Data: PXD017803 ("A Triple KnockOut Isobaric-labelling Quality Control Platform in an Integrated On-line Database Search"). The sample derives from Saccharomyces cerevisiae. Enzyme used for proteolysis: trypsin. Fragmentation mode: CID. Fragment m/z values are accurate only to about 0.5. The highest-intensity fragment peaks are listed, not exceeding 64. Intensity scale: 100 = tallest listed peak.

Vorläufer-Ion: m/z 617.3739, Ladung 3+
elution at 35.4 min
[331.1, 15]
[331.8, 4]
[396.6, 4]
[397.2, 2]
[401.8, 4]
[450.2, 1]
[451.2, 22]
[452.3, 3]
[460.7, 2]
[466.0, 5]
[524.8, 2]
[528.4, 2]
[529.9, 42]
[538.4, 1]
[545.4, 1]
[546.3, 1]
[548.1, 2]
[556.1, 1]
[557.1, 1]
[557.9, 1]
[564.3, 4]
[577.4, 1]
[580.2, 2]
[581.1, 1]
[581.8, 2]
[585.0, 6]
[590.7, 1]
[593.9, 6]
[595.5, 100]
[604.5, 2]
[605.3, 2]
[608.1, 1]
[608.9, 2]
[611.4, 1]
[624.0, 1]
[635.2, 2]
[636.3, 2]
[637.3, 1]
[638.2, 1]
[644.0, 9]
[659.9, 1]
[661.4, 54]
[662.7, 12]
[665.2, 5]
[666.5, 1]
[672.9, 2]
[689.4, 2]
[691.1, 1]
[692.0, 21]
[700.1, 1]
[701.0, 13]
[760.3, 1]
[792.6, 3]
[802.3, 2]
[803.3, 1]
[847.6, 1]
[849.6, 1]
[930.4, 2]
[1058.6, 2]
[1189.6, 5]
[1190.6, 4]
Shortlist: {"[+304.2054]-AVDVLQQMPLK[+304.2054]": "99%"}
Mods: an iTRAQ 8-plex tag on the N-terminus and an iTRAQ 8-plex tag on K11 | Monoisotopic mass: 1849.0957 Da | Share of listed intensity explained: 67% | Bond coverage: 7 of 10 | Source protein: Chromatin assembly factor 1 subunit A (RLF2, Q12495) | Organism: Saccharomyces cerevisiae | Measured neutral mass: 1849.100 Da
Ions assigned:
y1	451.2
y2	564.3
y3	661.4
y3^2+	331.1
b4	689.4
b5^2+	401.8
b6^2+	466.0
b7^2+	529.9
b8	1189.6
b8^2+	595.5
b9^2+	644.0
y1 M+1	452.3
b8 M+1	1190.6